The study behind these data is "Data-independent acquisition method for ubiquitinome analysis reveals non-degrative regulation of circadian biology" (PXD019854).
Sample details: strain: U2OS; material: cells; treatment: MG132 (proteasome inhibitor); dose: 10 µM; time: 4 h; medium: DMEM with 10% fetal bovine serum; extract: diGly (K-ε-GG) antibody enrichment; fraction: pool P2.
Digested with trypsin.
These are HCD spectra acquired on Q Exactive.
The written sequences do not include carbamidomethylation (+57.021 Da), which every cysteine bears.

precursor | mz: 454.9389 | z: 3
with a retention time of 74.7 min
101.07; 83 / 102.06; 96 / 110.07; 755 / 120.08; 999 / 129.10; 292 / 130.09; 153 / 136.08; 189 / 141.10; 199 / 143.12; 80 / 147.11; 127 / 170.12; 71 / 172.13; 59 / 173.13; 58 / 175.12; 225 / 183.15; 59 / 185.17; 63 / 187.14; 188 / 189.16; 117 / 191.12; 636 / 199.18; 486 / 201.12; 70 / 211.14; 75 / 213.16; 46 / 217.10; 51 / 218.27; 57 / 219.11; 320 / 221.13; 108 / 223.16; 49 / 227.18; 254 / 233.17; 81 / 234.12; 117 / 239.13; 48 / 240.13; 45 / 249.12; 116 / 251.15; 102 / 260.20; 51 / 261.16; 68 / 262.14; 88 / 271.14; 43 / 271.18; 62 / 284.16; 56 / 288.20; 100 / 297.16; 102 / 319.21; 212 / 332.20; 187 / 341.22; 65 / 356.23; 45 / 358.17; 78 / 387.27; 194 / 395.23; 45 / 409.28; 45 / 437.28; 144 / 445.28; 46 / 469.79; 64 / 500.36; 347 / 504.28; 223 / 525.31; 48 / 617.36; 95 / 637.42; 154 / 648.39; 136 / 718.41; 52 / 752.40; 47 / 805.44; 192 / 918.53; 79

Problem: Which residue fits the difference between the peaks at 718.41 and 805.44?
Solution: Taking the difference yields 87.03, in agreement with serine (S), residue mass 87.03.

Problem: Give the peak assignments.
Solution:
mz,ion
147.11,y1 +K
262.14,y2 +D
504.28,y3 +K(gg)
617.36,y4 +L
718.41,y5 +T
805.44,y6 +S
918.53,y7 +I
219.11,b2 +AF
332.20,b3 +L
445.28,b4 +L
129.10,y1-18
130.09,y1-17
191.12,a2
120.08,immonium F

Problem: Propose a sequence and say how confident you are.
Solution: AFLLISTLK(gg)DK (0.99)

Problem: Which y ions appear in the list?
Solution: y1, y2, y3, y4, y5, y6 and y7.

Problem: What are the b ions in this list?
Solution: b2, b3 and b4.

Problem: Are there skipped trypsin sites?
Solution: No, none.